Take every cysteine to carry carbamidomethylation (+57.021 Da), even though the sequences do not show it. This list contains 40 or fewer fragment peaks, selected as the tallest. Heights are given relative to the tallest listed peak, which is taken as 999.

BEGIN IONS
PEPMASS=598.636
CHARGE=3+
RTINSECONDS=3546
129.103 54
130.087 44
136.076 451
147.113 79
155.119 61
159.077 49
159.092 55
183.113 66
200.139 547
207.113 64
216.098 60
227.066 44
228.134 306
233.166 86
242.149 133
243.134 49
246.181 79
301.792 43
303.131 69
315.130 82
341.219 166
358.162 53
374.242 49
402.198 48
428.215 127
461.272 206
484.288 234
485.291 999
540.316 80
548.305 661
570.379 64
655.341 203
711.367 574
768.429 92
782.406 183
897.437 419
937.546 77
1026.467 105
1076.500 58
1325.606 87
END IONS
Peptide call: NIIQADLEDAYSSQVK
Confidence: 0.99
Other candidates: none
Modifications: none | Formula: C77H124N20O29 | Calculated monoisotopic mass: 1792.8843 Da | Explained intensity: 71% | Backbone bonds with an ion: 13 of 15 | From protein: 26S proteasome regulatory subunit 6B homolog (SMACR_03700, A0A8S9A389) | Position in protein: 394-409
Fragment assignments:
  129.103 y1-H2O
  130.087 y1-NH3
  136.076 Imm-Y
  147.113 y1
  200.139 a2
  216.098 int(SQ)
  228.134 b2
  242.149 int(IQ)
  243.134 int(LE)
  246.181 y2
  303.131 int(SSQ)
  315.130 int(QAD)
  341.219 b3
  358.162 int(DLE)
  374.242 y3
  402.198 int(SSQV)
  428.215 int(IQAD)
  461.272 y4
  540.316 b5
  548.305 y5
  655.341 b6
  711.367 y6
  768.429 b7
  782.406 y7
  897.437 y8
  1026.467 y9

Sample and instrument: The sample under study is from Sordaria macrospora. Recorded for this sample: strain: R19027 (wild type); genotype: wild type; genome: PRJNA391581; material: mycelium; time: 7 days; medium: BMM liquid medium; method: trypsin digestion, pH 8. Protein digestion was performed with trypsin.